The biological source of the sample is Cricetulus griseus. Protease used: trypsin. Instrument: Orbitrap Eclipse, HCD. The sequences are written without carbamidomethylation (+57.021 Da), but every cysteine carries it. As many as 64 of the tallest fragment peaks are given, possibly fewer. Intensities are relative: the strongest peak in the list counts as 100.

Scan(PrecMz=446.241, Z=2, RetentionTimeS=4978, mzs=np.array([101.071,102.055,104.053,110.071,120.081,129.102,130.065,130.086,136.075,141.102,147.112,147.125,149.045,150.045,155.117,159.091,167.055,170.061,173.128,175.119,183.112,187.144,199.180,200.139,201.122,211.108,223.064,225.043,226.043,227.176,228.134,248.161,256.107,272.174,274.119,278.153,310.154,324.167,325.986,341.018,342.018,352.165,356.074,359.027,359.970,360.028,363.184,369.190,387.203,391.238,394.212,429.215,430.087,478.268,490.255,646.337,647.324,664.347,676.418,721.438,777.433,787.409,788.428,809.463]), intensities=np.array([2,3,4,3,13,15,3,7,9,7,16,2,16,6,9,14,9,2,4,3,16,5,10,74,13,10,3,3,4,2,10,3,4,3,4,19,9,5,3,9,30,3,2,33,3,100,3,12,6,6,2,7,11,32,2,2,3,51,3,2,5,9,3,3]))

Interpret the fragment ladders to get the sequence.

Charge 2+ and m/z 446.241 put the neutral mass of the precursor at 890.467 Da.

Reading from the C-terminal end, the y series starts at water plus a proton (19.018):
y1 147.112: +128.094 = K
y2 278.153: +131.041 = M
y3 391.238: +113.085 = L/I
y4 478.268: +87.030 = S
y5 664.347: +186.079 = W
y6 777.433: +113.086 = L/I
Mass difference, last y ion to MH+: 114.04 = N

The spectrum is assigned to NLWSIMK, calculated mass 890.468 Da. The steps do not tell L from I, so the letters chosen there are not shown by the ladders.

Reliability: almost certain
Peaks accounted for:
147.112 y(1)
278.153 y(2)
391.238 y(3)
478.268 y(4)
664.347 y(5)
777.433 y(6)
228.134 b(2)
129.102 y(1)-H2O
130.086 y(1)-NH3
646.337 y(5)-H2O
647.324 y(5)-NH3
324.167 y(5)-NH3^2
211.108 b(2)-NH3
200.139 a(2)
369.190 LWS-H2O internal
387.203 LWS internal
104.053 imm. M
159.091 imm. W